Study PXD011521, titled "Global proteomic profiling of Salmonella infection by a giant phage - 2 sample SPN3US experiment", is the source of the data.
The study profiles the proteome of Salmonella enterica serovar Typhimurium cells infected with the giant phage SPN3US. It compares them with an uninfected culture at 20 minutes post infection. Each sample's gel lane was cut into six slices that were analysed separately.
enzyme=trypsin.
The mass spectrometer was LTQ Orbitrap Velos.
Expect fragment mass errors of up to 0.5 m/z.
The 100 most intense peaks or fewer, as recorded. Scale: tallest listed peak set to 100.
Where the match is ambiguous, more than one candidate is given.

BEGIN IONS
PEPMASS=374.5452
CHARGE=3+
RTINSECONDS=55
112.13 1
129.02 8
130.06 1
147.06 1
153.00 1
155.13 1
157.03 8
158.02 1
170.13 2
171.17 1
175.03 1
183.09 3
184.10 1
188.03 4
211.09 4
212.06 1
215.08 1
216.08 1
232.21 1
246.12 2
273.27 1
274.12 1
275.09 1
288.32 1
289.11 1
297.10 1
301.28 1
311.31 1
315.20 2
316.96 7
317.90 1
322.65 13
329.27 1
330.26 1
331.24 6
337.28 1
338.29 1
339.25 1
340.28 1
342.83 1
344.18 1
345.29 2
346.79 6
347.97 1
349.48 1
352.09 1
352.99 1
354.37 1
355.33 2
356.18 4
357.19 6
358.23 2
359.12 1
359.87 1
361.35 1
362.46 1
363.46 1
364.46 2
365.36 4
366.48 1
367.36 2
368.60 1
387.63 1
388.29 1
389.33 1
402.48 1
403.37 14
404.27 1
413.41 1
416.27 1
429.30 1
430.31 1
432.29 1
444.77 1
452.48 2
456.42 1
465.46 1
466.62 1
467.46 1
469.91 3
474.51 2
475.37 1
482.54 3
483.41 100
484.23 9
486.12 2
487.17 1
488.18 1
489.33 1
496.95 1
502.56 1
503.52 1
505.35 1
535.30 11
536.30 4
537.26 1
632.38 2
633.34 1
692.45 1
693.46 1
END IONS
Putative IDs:
1) GVC(+57.02)LPLHLGR | 0.99
PTMs: carbamidomethylation on C3
Chemical formula: C49H84N16O12S
Calculated mass: 1120.6175 Da
Error: -3.3 ppm
Matched intensity: 49%
Backbone bonds with an ion: 4 of 9
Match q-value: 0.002
Measured neutral mass: 1120.614 Da
Order not shown by the fragments: G1-V2, P5-H7, L8-R10
Peak annotations: 129.02: a2 | 322.65: y8+++ | 345.29: y3 | 346.79: y6++ | 403.37: y7++ | 483.41: y8++